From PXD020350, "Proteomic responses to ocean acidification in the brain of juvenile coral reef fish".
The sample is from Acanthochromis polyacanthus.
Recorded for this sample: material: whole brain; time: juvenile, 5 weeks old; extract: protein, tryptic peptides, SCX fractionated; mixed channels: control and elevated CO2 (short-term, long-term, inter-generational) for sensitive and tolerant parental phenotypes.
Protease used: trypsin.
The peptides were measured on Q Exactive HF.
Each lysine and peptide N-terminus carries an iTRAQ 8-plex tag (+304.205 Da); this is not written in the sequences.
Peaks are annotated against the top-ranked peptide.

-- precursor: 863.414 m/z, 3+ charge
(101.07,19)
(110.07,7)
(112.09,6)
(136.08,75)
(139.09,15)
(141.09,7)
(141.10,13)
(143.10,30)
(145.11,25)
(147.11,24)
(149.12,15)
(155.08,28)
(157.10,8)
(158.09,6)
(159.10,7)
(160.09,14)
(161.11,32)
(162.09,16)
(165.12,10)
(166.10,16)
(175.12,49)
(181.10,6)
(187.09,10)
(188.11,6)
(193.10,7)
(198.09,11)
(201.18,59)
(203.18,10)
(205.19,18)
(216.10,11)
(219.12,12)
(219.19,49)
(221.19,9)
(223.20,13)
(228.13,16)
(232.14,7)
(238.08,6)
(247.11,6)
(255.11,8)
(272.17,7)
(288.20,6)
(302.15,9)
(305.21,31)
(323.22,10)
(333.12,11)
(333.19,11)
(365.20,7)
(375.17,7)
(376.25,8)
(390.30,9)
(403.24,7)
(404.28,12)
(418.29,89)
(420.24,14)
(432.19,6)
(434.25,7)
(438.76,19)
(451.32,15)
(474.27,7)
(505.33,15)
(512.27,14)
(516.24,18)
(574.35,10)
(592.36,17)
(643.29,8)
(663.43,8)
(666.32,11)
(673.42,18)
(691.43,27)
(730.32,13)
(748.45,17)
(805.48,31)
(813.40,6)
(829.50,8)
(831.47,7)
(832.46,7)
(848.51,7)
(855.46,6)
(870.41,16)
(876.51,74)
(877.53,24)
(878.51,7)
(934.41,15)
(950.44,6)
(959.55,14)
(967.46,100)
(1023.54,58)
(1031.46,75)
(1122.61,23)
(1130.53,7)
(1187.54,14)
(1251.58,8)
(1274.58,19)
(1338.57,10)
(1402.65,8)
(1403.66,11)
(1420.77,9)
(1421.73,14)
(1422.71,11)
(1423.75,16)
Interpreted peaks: 175.12 [y1 +R]; 333.19 [y3 +SA]; 643.29 [y5 +YM[+15.9949]]; 730.32 [y6 +S]; 934.41 [y8 +GF]; 1031.46 [y9 +P]; 516.24 [y9++]; 1338.57 [y12 +SGY]; 418.29 [b1 +L]; 505.33 [b2 +S]; 592.36 [b3 +S]; 691.43 [b4 +V]; 748.45 [b5 +G]; 805.48 [b6 +G]; 876.51 [b7 +A]; 1023.54 [b8 +M[+15.9949]]; 1122.61 [b9 +V]; 158.09 [y1-NH3]; 666.32 [y6-CH4SO]; 870.41 [y8-CH4SO]; 967.46 [y9-CH4SO]; 1130.53 [y10-CH4SO]; 1187.54 [y11-CH4SO]; 1274.58 [y12-CH4SO]; 574.35 [b3-H2O]; 673.42 [b4-H2O]; 959.55 [b8-CH4SO]; 390.30 [a1]; 663.43 [a4]; 848.51 [a7]; 302.15 [internal-PGF]; 333.12 [internal-GGAM[+15.9949]]; 375.17 [internal-M[+15.9949]VQ]; 101.07 [Imm-Q]; 112.09 [Imm-R-NH3]; 136.08 [Imm-Y]; 305.21 [cleaved tag]
Rank 1: LSSVGGAM[+15.9949]VQSGYPGFSYM[+15.9949]SAR, almost certain
Mods: oxidation on M8 and oxidation on M19; Molecular formula: C105[13C]7H174N29[15N]O36S2; Theoretical neutral mass: 2587.2354 Da; Cleavages seen: 16 of 21; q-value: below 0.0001; Neutral mass: 2587.220 Da; Order not fixed by the main ion series: S11-Y13, G15-F16, Y18-M19, S20-A21